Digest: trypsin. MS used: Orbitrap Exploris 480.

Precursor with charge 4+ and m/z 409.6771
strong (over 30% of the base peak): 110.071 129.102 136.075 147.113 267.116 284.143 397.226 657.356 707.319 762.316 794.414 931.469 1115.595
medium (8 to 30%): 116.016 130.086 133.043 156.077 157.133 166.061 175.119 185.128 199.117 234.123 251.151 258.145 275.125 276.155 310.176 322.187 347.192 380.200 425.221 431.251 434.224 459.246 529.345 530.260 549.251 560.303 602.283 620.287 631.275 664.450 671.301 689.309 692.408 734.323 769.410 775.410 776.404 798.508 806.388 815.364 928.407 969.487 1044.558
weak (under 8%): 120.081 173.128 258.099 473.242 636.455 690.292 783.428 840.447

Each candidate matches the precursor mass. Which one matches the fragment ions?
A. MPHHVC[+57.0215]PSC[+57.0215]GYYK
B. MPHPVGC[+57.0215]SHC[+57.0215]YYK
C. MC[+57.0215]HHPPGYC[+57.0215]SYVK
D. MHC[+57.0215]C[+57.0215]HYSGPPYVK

Option A: MPHHVC[+57.0215]PSC[+57.0215]GYYK. Per candidate, the matched b and y ions number 7 for A, 3 for B, 1 for C and 1 for D.

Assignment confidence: 99%
Peaks accounted for: 110.071: H immonium, 129.102: y1-H2O, 130.086: y1-NH3, 133.043: C(cam) immonium, 136.075: Y immonium, 147.113: y1, 310.176: y2, 473.242: y3, 530.260: y4, 602.283: b5, 631.275: int(PHHVC[+57.0215]), 690.292: y5, 734.323: a6, 762.316: b6